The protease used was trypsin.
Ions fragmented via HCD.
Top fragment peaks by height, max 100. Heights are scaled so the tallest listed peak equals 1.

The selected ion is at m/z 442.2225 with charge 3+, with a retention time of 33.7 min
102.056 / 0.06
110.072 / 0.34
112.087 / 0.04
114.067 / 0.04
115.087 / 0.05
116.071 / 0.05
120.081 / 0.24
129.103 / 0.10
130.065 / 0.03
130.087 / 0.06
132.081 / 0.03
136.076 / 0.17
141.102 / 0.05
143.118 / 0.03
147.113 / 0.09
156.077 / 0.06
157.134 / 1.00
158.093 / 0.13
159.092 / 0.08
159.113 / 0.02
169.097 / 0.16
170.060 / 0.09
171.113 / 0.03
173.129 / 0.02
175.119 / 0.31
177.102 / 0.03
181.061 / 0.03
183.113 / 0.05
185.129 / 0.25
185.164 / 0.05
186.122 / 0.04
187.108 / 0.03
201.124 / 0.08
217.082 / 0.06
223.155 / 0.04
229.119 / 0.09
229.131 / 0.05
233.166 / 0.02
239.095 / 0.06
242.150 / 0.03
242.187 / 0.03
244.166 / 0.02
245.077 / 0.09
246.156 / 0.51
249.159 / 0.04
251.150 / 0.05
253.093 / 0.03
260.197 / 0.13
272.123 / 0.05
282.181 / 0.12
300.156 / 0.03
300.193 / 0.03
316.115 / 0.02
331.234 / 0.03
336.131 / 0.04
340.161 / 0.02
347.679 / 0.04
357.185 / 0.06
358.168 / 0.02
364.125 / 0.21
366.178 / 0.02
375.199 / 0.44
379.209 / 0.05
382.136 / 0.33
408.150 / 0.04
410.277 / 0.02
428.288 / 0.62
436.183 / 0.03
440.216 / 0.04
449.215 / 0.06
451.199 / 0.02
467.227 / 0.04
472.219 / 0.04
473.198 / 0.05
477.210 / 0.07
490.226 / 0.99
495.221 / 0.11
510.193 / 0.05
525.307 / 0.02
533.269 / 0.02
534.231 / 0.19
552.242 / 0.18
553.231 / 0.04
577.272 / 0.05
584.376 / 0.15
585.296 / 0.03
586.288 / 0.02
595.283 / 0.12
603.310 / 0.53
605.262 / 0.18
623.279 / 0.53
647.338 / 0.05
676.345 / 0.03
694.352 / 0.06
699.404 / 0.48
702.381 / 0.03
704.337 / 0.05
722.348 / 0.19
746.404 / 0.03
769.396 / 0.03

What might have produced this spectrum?
EDHIGAVLDEAR
Confidence in the match: 99%

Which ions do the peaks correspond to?
y1	175.119
y2	246.156
y3	375.199
y4	490.226
y5	603.310
y6	702.381
b2	245.077
b3	382.136
b4	495.221
b5	552.242
b6	623.279
b7	722.348
y1-NH3	158.093
y2-NH3	229.131
y3-H2O	357.185
y3-NH3	358.168
y4-H2O	472.219
y4-NH3	473.198
y5-H2O	585.296
y5-NH3	586.288
b3-H2O	364.125
b4-H2O	477.210
b5-H2O	534.231
b6-H2O	605.262
b7-H2O	704.337
a1	102.056
a2	217.082
a4	467.227
a6	595.283
a7	694.352
int IG-CO	143.118
int IG	171.113
int LD-CO	201.124
int HI-CO	223.155
int LD	229.119
int IGA	242.150
int HI	251.150
int DH	253.093
int DEA	316.115
int DHI	366.178
int HIGA	379.209
imm H	110.072
imm R-NH3	112.087